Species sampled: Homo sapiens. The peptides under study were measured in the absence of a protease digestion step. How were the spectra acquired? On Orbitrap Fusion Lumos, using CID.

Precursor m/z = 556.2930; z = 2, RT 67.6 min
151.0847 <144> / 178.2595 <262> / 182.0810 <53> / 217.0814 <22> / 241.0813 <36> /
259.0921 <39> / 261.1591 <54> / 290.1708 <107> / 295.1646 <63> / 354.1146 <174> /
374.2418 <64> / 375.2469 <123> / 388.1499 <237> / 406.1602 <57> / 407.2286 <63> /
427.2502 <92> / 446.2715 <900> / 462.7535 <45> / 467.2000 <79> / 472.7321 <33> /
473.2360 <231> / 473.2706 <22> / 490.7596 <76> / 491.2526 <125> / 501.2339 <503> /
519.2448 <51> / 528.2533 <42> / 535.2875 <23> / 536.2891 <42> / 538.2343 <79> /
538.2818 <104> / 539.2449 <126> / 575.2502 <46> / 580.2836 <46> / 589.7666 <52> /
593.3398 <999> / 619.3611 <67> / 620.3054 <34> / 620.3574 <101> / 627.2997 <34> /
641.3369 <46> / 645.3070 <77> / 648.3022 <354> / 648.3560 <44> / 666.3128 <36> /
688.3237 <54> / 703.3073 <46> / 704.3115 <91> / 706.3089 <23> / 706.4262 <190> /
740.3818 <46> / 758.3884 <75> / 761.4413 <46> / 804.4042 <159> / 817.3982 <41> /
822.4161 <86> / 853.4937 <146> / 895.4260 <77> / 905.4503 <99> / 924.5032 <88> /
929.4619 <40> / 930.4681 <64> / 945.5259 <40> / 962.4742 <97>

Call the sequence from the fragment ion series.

The precursor ion at m/z 556.2930 carries charge 2+, so its neutral mass is 1110.571 Da.

y ions: C-terminus first, starting mass water plus a proton (19.018):
y 290.1708: +271.1530 = an open gap
y 446.2715: +156.1007 = R
y 593.3398: +147.0683 = F
y 706.4262: +113.0864 = L/I
y 853.4937: +147.0675 = F
Step from the final y ion to the whole peptide (MH+): 258.09 = possibly E + E

The b series goes from the N-terminus, and its starting value is a proton (1.007):
b2 259.0921: +258.0848 = possibly E + E
b3 406.1602: +147.0681 = F
b4 519.2448: +113.0846 = L/I
b5 666.3128: +147.0680 = F
b6 822.4161: +156.1033 = R
Between the last b ion and the whole peptide (MH+ - H2O): 271.15 = an open gap

Result: <gap 258.0848>FLFR<gap 271.1530>, incomplete where a mass is shown. L is written for L/I.

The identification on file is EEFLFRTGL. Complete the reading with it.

EE accounts for the 258.0848 gap (calc. 258.085).
TGL accounts for the 271.1530 gap (calc. 271.153).
Total: 1110.571 Da calculated, 1110.571 Da from the precursor.

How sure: near certain
Peak assignments: [(290.17, "y3"), (446.27, "y4"), (593.34, "y5"), (706.43, "y6"), (853.49, "y7"), (427.25, "y7 2+"), (259.09, "b2"), (406.16, "b3"), (519.24, "b4"), (666.31, "b5"), (822.42, "b6"), (241.08, "b2-H2O"), (388.15, "b3-H2O"), (501.23, "b4-H2O"), (648.30, "b5-H2O"), (804.40, "b6-H2O"), (905.45, "b7-H2O"), (962.47, "b8-H2O"), (491.25, "a4"), (261.16, "FL internal")]